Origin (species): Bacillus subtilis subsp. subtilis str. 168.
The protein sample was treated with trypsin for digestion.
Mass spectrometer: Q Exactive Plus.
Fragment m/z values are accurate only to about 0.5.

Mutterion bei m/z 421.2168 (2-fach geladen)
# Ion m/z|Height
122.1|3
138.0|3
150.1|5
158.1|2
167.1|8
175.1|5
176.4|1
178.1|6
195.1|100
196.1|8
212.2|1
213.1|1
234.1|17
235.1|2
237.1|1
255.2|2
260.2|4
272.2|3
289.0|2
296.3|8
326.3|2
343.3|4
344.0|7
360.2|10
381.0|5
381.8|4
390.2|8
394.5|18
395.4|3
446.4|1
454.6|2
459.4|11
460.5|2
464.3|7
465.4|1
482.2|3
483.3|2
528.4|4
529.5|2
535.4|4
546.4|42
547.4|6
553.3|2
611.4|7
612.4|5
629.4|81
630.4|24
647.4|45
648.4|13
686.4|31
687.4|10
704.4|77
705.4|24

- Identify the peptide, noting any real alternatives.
  HGTSVANR
Confidence: 0.99
Lower-ranked matches: -

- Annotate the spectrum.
  195.1 is b2 | 704.4 is y7 | 647.4 is y6 | 546.4 is y5 | 705.4 is y7 13C | 648.4 is y6 13C | 459.4 is y4 | 360.2 is y3 | 296.3 is b3 | 167.1 is a2 | 464.3 is b5-H2O | 547.4 is y5 13C | 175.1 is y1 | 535.4 is b6-H2O | 528.4 is y5-H2O | 482.2 is b5 | 272.2 is y2-NH3 | 289.0 is y2 | 553.3 is b6 | 460.5 is y4 13C | 465.4 is b5-H2O 13C

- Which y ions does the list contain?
  y1, y2, y3, y4, y5, y6 and y7.

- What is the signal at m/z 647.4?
  The peak at m/z 647.4 is the ion y6, which here means the last 6 residues (TSVANR), charge 1+.

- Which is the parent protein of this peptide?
  Ribonuclease P protein component (rnpA, P25814), residues 19 to 26.